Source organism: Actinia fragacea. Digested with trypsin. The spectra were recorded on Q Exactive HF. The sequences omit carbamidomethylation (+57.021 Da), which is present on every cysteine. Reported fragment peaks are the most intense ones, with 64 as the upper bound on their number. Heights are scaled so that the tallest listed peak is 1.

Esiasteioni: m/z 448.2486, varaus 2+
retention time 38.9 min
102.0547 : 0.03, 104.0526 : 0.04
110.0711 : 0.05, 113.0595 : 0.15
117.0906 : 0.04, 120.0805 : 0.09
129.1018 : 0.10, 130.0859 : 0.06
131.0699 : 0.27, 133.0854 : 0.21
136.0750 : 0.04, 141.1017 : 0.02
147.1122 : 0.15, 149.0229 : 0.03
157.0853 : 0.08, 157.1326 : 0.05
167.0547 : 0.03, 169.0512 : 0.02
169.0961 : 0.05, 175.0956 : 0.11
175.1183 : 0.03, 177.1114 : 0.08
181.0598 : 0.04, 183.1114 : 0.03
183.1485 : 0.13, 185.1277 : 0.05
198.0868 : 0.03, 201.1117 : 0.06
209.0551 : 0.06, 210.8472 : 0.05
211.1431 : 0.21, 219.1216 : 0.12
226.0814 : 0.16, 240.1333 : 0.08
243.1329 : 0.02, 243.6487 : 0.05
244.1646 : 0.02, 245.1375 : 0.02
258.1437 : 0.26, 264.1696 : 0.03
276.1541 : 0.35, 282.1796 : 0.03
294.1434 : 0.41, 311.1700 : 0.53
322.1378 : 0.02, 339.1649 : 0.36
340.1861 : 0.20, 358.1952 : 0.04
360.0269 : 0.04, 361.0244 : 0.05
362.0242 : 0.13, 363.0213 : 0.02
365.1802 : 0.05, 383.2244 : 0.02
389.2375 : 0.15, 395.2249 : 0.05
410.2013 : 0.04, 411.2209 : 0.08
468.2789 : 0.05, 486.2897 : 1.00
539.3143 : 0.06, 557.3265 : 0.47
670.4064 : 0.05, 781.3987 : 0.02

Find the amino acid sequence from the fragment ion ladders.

Since the precursor at m/z 448.2486 has charge 2+, its neutral mass is 894.483 Da.

Stepping through the y ions from the C-terminus, beginning from water plus a proton (19.018):
y1 147.1122: +128.0944 = K
y2 276.1541: +129.0419 = E
y3 389.2375: +113.0834 = L/I
y4 486.2897: +97.0522 = P
y5 557.3265: +71.0368 = A
y6 670.4064: +113.0799 = L/I
Step from the last y ion to MH+: 225.08 = a stretch that the mass alone does not identify

The b series is read from the N-terminus and starts from a proton (1.007):
b? 226.0814: +225.0741 = a stretch that the mass alone does not identify
b? 339.1649: +113.0835 = L/I
b? 410.2013: +71.0364 = A

So far the sequence reads (225.0741 Da)LAPLEK, with masses in place of the unread parts. L = Leu or Ile.

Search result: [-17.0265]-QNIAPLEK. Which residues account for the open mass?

225.0741: [-17.0265]-QN, 225.075 by calculation
Peptide mass: 894.481 Da (calculated).

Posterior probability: 99%
Ion assignments: 102.0547 (imm. E) | 129.1018 (y(1)-H2O) | 130.0859 (y(1)-NH3) | 141.1017 (internal AP-CO) | 147.1122 (y(1)) | 157.1326 (internal IA-CO) | 169.0961 (internal AP) | 183.1485 (internal PL-CO) | 185.1277 (internal IA) | 198.0868 (a(2)) | 209.0551 (b(2)-NH3) | 211.1431 (internal PL) | 226.0814 (b(2)) | 243.1329 (internal LE) | 243.6487 (y(4)^2) | 258.1437 (y(2)-H2O) | 276.1541 (y(2)) | 282.1796 (internal IAP) | 311.1700 (a(3)) | 322.1378 (b(3)-NH3) | 339.1649 (b(3)) | 340.1861 (internal PLE) | 389.2375 (y(3)) | 410.2013 (b(4)) | 411.2209 (internal APLE) | 468.2789 (y(4)-H2O) | 486.2897 (y(4)) | 539.3143 (y(5)-H2O) | 557.3265 (y(5)) | 670.4064 (y(6))